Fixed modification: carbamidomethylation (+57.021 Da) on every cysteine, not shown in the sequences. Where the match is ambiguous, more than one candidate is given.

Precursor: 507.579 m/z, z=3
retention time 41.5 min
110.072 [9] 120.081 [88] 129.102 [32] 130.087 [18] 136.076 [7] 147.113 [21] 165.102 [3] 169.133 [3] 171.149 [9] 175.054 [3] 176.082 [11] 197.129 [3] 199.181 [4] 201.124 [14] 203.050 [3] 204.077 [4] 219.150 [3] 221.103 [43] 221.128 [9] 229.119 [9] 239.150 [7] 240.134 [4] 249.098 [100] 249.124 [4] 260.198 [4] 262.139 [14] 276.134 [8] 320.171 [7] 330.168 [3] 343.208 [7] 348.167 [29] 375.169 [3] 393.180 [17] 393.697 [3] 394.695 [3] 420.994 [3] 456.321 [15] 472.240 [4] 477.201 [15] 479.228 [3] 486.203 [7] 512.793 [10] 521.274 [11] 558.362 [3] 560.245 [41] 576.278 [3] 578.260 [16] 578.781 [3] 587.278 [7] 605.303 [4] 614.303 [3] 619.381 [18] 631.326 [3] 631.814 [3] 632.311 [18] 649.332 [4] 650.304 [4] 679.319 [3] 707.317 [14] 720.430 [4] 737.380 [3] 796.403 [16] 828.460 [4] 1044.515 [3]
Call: (pyro)-QHVETFFQKMDK
Posterior probability: 0.99
Modified residues: cyclisation to pyroglutamate on the N-terminus; From protein: Kv channel-interacting protein 4 (KCNIP4, Q6PIL6); Measured neutral mass: 1519.715 Da; Residues whose order the peaks leave open: Q1-H2
Ion assignments: 249.098 is b2, 120.081 is immonium F, 221.103 is a2, 560.245 is b5-H2O, 129.102 is y1-H2O, 348.167 is b3, 147.113 is y1, 632.311 is y5-NH3, 130.087 is y1-NH3, 393.180 is y3, 578.260 is b5, 796.403 is y6, 477.201 is b4, 262.139 is y2, 201.124 is internal VE-CO, 707.317 is b6-H2O, 521.274 is y4, 110.072 is immonium H, 229.119 is internal VE, 221.128 is internal TF-CO, 276.134 is internal FQ, 587.278 is y9^2+, 320.171 is a3, 649.332 is y5, 249.124 is internal TF, 472.240 is y7^2+, 631.326 is y5-H2O, 375.169 is y3-H2O, 1044.515 is y8, 330.168 is internal VET

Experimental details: Biological source: Homo sapiens. Digestion of the proteins employed trypsin. Fragmentation by HCD.